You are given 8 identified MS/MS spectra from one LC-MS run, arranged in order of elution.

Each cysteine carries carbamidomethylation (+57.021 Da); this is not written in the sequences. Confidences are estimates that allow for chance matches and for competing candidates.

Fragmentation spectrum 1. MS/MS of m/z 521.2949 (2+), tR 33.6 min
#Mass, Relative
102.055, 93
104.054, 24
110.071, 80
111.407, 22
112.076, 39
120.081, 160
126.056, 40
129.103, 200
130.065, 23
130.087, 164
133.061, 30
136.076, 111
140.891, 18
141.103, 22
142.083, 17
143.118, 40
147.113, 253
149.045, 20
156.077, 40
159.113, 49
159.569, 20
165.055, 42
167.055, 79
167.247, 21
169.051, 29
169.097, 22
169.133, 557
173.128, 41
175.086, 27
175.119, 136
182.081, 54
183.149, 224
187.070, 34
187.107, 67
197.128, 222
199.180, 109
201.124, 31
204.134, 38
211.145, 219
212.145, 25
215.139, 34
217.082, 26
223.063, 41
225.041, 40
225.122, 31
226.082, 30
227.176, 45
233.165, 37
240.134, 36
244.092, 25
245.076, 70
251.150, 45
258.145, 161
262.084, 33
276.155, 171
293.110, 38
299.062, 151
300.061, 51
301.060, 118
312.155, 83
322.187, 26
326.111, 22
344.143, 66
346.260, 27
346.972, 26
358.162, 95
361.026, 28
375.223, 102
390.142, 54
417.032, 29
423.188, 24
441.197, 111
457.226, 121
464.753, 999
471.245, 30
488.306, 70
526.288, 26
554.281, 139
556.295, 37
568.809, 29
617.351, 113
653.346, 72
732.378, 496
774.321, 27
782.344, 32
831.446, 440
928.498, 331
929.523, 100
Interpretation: LPVDELVEK (very high)
Neutral mass: 1040.575 Da
Order not fixed by the main ion series: none
Fragment ions: 102.055 = Imm-E; 129.103 = y1-H2O; 130.087 = y1-NH3; 147.113 = y1; 169.133 = internal PV-CO; 183.149 = a2; 197.128 = internal PV; 211.145 = b2; 217.082 = internal DE-CO; 245.076 = internal DE; 258.145 = y2-H2O; 276.155 = y2; 312.155 = internal PVD; 344.143 = internal VDE; 358.162 = internal DEL; 375.223 = y3; 441.197 = internal PVDE; 457.226 = internal VDEL; 464.753 = y8 2+; 471.245 = internal ELVE; 488.306 = y4; 526.288 = a5; 554.281 = b5; 617.351 = y5; 653.346 = internal PVDELV; 732.378 = y6; 831.446 = y7; 928.498 = y8

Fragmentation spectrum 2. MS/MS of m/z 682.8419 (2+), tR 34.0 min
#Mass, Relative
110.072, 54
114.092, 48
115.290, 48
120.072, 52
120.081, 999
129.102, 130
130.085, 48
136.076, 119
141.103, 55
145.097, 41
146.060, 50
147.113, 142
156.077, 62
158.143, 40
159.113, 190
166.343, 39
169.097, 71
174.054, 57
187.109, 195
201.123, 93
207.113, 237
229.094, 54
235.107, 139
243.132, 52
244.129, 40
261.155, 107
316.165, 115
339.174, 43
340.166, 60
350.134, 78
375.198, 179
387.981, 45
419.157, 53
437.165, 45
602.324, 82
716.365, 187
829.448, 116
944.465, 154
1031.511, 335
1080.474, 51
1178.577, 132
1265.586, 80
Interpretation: VSFSDINNLNNK (very high)
Neutral mass: 1363.669 Da
Order not fixed by the main ion series: V1-S2, N8-L9
Fragment ions: 120.081 = Imm-F; 129.102 = y1-H2O; 130.085 = y1-NH3; 147.113 = y1; 159.113 = a2; 169.097 = b2-H2O; 187.109 = b2; 207.113 = internal SF-CO; 229.094 = internal NN; 235.107 = internal SF; 244.129 = y2-NH3; 261.155 = y2; 316.165 = b3-H2O; 350.134 = internal FSD; 375.198 = y3; 437.165 = internal SFSD; 602.324 = y5; 716.365 = y6; 829.448 = y7; 944.465 = y8; 1031.511 = y9; 1178.577 = y10

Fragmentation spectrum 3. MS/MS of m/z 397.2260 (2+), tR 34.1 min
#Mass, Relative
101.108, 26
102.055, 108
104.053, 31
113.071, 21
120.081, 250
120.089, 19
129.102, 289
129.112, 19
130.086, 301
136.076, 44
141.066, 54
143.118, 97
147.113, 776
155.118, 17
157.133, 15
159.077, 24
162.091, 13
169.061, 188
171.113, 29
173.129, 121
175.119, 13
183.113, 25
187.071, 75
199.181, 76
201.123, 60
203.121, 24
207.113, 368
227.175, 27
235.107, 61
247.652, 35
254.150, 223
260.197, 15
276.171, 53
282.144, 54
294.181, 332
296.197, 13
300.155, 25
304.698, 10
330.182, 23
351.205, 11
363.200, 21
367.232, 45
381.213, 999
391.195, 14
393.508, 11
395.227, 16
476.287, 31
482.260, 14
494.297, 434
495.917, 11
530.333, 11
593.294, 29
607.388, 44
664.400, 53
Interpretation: EGIISFK (very high)
Neutral mass: 792.437 Da
Order not fixed by the main ion series: none
Fragment ions: 101.108 = Imm-K; 102.055 = a1; 120.081 = Imm-F; 129.102 = y1-H2O; 130.086 = y1-NH3; 143.118 = internal GI-CO; 147.113 = y1; 159.077 = a2; 169.061 = b2-H2O; 171.113 = internal GI; 173.129 = internal IS-CO; 183.113 = internal IS-H2O; 187.071 = b2; 199.181 = internal II-CO; 201.123 = internal IS; 207.113 = internal SF-CO; 227.175 = internal II; 235.107 = internal SF; 247.652 = y4 2+; 276.171 = y2-H2O; 282.144 = b3-H2O; 294.181 = y2; 300.155 = b3; 363.200 = y3-H2O; 381.213 = y3; 395.227 = b4-H2O; 476.287 = y4-H2O; 482.260 = b5-H2O; 494.297 = y4; 664.400 = y6

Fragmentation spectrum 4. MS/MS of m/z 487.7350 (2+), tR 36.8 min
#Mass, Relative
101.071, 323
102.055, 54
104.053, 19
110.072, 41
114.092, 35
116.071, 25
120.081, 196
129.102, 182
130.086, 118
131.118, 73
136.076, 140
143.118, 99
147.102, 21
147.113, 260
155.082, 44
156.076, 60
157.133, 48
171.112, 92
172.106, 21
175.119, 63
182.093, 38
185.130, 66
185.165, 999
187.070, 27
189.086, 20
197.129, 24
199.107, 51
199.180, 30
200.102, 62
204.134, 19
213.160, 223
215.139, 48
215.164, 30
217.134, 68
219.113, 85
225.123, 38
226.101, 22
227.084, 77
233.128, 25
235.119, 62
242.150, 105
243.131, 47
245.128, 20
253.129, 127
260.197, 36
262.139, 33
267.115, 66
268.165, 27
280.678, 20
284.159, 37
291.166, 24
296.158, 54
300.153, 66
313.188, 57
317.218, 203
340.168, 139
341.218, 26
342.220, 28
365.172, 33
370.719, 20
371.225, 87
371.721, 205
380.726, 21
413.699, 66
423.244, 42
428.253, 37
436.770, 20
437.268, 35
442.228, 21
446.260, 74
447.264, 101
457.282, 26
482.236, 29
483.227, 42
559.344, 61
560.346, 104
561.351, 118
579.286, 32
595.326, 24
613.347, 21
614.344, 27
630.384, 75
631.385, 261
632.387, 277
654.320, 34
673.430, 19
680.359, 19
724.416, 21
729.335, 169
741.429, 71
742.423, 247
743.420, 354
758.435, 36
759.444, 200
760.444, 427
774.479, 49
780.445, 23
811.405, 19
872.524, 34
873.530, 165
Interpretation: YMEIFSGK (high)
Neutral mass: 973.455 Da
Order not fixed by the main ion series: E3-F5
Fragment ions: 102.055 = Imm-E; 104.053 = Imm-M; 120.081 = Imm-F; 129.102 = y1-H2O; 130.086 = y1-NH3; 136.076 = Imm-Y; 147.113 = y1; 204.134 = y2; 267.115 = a2; 291.166 = y3; 680.359 = y6; 811.405 = y7

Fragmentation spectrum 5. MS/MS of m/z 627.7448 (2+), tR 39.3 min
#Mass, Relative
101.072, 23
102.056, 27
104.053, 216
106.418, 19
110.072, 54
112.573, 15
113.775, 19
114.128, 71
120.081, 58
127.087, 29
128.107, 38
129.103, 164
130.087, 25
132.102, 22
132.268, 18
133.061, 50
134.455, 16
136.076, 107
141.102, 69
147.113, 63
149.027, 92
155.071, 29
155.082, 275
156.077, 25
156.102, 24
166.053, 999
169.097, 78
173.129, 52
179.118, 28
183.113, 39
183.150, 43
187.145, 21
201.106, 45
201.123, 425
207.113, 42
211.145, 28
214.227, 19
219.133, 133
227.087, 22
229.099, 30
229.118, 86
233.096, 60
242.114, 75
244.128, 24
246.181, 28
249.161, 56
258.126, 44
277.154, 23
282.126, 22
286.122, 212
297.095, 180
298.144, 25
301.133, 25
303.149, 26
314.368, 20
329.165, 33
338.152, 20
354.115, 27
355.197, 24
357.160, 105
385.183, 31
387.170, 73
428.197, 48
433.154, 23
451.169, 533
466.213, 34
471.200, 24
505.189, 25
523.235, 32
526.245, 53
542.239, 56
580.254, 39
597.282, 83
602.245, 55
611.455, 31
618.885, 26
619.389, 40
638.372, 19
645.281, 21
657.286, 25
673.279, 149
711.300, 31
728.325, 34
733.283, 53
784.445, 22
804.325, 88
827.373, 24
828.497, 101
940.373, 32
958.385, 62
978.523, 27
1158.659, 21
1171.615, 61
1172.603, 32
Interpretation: APMGAGGMMPGMM[Oxidation] (very high)
Neutral mass: 1253.475 Da
Order not fixed by the main ion series: A1-P2, M3-G4
Fragment ions: 102.056 = y1-CH4SO; 104.053 = Imm-M; 141.102 = a2; 166.053 = y1; 169.097 = b2; 233.096 = y2-CH4SO; 282.126 = b3-H2O; 286.122 = internal PMG; 297.095 = y2; 329.165 = a4; 354.115 = y3; 357.160 = b4; 387.170 = y4-CH4SO; 428.197 = b5; 451.169 = y4; 471.200 = internal PMGAGG; 542.239 = b7; 645.281 = a8; 673.279 = b8; 804.325 = b9

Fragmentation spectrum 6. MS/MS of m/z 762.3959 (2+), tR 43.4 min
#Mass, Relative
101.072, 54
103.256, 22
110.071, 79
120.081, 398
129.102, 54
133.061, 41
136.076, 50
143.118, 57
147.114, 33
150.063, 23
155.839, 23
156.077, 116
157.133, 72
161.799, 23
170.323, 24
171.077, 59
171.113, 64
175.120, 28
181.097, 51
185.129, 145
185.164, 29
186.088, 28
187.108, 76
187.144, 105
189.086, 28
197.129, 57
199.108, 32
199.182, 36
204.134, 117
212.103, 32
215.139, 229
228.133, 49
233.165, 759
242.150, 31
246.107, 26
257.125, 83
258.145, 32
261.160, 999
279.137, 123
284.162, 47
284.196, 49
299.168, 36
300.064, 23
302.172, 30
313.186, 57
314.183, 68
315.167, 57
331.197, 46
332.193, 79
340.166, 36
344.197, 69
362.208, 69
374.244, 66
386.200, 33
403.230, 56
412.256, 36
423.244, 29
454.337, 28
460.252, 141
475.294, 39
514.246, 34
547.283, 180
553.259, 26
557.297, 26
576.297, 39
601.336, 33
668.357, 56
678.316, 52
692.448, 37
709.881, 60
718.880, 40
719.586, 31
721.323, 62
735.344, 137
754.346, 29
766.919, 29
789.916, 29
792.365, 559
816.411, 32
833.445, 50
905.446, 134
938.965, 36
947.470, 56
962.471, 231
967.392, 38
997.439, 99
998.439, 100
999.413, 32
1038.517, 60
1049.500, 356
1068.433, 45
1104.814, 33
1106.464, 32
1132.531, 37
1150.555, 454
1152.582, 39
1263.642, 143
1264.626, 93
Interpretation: LFITSGLGGMSGAQGK (very high)
Neutral mass: 1522.777 Da
Order not fixed by the main ion series: L1-F2
Fragment ions: 101.072 = Imm-Q; 120.081 = Imm-F; 129.102 = y1-H2O; 143.118 = internal GL-CO; 147.114 = y1; 171.077 = internal TS-H2O; 171.113 = internal GL; 186.088 = internal QG; 187.108 = y2-NH3; 187.144 = internal IT-CO; 189.086 = internal TS; 197.129 = internal IT-H2O; 204.134 = y2; 215.139 = internal IT; 228.133 = internal GLG; 233.165 = a2; 246.107 = internal TSG; 257.125 = internal GAQ; 258.145 = internal SGL; 261.160 = b2; 284.162 = internal ITS-H2O; 302.172 = internal ITS; 314.183 = y3-H2O; 315.167 = y3-NH3; 332.193 = y3; 344.197 = internal FIT-H2O; 362.208 = internal FIT; 374.244 = b3; 386.200 = y4-NH3; 403.230 = y4; 460.252 = y5; 475.294 = b4; 547.283 = y6; 601.336 = b6-H2O; 678.316 = y7; 735.344 = y8; 792.365 = y9; 905.446 = y10; 962.471 = y11; 1049.500 = y12; 1132.531 = y13-H2O; 1150.555 = y13; 1263.642 = y14

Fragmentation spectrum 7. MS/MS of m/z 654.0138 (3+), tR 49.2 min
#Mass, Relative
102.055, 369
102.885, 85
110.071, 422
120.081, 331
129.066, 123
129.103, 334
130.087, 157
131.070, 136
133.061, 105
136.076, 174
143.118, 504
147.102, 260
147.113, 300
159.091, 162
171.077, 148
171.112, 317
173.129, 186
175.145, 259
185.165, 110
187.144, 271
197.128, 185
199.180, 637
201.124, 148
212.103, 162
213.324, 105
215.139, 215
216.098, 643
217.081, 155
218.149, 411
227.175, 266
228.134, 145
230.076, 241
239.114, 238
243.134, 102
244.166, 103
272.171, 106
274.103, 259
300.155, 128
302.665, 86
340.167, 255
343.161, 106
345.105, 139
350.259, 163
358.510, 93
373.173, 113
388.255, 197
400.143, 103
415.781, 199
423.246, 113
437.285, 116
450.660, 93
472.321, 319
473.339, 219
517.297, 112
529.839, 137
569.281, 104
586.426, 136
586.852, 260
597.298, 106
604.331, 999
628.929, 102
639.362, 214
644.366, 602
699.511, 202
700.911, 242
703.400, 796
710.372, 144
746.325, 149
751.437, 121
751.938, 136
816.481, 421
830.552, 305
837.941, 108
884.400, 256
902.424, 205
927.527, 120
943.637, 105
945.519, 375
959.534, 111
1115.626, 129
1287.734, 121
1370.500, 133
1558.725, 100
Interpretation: TNINDTSVGIEIVSEGIAK (very high)
Neutral mass: 1959.020 Da
Order not fixed by the main ion series: T1-N2, I3-S7, G16-I17
Fragment ions: 102.055 = Imm-E; 129.103 = y1-H2O; 130.087 = y1-NH3; 147.113 = y1; 201.124 = y2-NH3; 216.098 = b2; 218.149 = y2; 274.103 = internal SEG; 300.155 = internal GIE; 302.665 = y6 2+; 343.161 = internal IND; 373.173 = internal VSEG; 388.255 = y4; 517.297 = y5; 604.331 = y6; 703.400 = y7; 746.325 = b7; 816.481 = y8; 884.400 = b9-H2O; 902.424 = b9; 927.527 = y9-H2O; 945.519 = y9; 1115.626 = y11

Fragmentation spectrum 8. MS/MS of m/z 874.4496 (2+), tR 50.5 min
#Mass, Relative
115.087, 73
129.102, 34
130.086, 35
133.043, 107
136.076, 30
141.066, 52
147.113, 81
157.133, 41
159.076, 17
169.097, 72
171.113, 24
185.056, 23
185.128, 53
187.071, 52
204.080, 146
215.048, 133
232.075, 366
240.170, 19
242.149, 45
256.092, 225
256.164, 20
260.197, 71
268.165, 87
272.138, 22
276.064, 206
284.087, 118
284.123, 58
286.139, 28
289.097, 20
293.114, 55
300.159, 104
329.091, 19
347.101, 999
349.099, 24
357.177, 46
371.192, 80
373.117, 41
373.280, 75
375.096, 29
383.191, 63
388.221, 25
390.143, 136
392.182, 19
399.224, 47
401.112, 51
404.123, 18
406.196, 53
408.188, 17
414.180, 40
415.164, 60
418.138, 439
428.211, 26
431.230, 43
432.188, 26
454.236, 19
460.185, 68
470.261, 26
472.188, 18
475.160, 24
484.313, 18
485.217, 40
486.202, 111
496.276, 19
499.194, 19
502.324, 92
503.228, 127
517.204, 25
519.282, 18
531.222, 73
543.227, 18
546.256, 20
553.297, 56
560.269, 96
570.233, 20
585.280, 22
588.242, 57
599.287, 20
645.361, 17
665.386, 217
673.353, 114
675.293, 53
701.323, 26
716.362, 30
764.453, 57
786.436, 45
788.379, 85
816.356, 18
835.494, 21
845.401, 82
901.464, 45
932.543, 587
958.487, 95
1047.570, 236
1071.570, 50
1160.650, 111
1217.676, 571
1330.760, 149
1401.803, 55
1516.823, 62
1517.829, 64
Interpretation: ACDALGLDPAVYELLK (very high)
Neutral mass: 1746.885 Da
Order not fixed by the main ion series: A1-C2
Fragment ions: 129.102 = y1-H2O; 130.086 = y1-NH3; 133.043 = Imm-C(cam); 136.076 = Imm-Y; 147.113 = y1; 157.133 = internal AL-CO; 159.076 = internal DA-CO; 169.097 = internal PA; 171.113 = internal LG; 185.128 = internal AL; 187.071 = internal DA; 204.080 = a2; 232.075 = b2; 242.149 = internal ALG; 260.197 = y2; 268.165 = internal PAV; 276.064 = internal CD; 284.123 = internal DPA; 286.139 = internal GLD; 293.114 = internal YE; 329.091 = b3-H2O; 347.101 = b3; 357.177 = internal DALG; 373.280 = y3; 383.191 = internal GLDP; 390.143 = a4; 392.182 = internal VYE; 399.224 = internal LGLD; 406.196 = internal YEL; 418.138 = b4; 431.230 = internal PAVY; 460.185 = internal CDAL; 484.313 = y4-H2O; 502.324 = y4; 503.228 = a5; 519.282 = internal YELL; 531.222 = b5; 560.269 = internal PAVYE; 570.233 = b6-H2O; 588.242 = b6; 665.386 = y5; 673.353 = internal PAVYEL; 701.323 = b7; 764.453 = y6; 816.356 = b8; 835.494 = y7; 932.543 = y8; 1047.570 = y9; 1160.650 = y10; 1217.676 = y11; 1330.760 = y12; 1401.803 = y13; 1516.823 = y14; 1517.829 = y14 M+1

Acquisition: Proteins were cut into peptides with trypsin. Acquisition details: instrument Q Exactive HF, fragmentation HCD.